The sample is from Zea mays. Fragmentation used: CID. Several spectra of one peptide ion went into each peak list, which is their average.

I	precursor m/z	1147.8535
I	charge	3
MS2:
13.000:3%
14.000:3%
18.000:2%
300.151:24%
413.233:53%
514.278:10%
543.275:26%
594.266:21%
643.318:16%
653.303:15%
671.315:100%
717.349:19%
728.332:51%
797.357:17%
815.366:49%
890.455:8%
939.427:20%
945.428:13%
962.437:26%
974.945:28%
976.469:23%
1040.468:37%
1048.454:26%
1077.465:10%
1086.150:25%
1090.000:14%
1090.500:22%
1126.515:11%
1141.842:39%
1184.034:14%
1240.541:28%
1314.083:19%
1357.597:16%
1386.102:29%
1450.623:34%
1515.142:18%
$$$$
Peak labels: b3 (300.151) | b4 (413.233) | y6 (594.266) | y13^2+ (643.318) | b6-H2O (653.303) | b6 (671.315) | b7 (728.332) | b8-H2O (797.357) | b8 (815.366) | y18^2+ (939.427) | b9 (962.437) | y19^2+ (974.945) | y10 (976.469) | y20^2+ (1040.468) | b10 (1077.465) | y21^2+ (1090.000) | y21^2+ isotope (1090.500) | p-H2O^3+ (1141.842) | y24^2+ (1240.541) | y25^2+ (1314.083) | y26^2+ (1357.597) | y27^2+ (1386.102) | y28^2+ (1450.623) | y29^2+ (1515.142)
Best match: ADLLEEGSFDDAVMAC[Carbamidomethyl]EGVFHTASPVVTGSN[Deamidated]SK (high, 90%)
Formula: C146H225N37O55S2
Intensity explained: 82%